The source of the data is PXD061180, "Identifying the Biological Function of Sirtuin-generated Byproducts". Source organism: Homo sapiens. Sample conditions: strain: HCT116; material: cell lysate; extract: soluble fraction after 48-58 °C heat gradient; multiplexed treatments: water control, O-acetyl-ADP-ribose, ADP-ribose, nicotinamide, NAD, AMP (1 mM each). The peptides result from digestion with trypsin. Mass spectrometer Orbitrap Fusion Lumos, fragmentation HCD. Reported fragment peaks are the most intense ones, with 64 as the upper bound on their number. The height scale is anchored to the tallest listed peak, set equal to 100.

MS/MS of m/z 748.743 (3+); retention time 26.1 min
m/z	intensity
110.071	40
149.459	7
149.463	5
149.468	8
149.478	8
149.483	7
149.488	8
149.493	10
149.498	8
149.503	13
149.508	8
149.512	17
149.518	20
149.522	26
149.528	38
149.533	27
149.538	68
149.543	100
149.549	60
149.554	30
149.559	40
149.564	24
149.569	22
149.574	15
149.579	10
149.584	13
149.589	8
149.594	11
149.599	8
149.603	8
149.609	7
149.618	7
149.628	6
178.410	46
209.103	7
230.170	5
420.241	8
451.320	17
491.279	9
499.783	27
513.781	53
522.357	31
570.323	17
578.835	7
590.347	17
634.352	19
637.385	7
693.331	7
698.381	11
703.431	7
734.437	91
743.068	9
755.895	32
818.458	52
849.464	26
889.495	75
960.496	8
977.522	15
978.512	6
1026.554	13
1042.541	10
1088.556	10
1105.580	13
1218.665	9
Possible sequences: {"(tmtpro)-DAVLDAHLQQDPDAK(tmtpro)": 0.99}
Modified residues: a TMTpro tag on the N-terminus and a TMTpro tag on K15; Calculated mass: 2243.2043 Da; Matched intensity: 44%; Backbone bonds with an ion: 14 of 14; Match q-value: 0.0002; Protein: S-adenosylmethionine synthase isoform type-2 (MAT2A, P31153); Location: 39-53; Species: Homo sapiens; Neutral mass: 2243.207 Da; Cleavage: one end was not made by the enzyme; Order taken from the database: none
Ion assignments:
immonium H	110.071
internal AH	209.103
b1	420.241
y1	451.320
b2	491.279
b7 2+	513.781
y2	522.357
b8 2+	570.323
b3	590.347
b9 2+	634.352
y3	637.385
b10 2+	698.381
b4	703.431
y4	734.437
precursor-NH3 3+	743.068
b11 2+	755.895
b5	818.458
y5	849.464
b6	889.495
y6-NH3	960.496
y6	977.522
b7	1026.554
y7-NH3	1088.556
y7	1105.580
y8	1218.665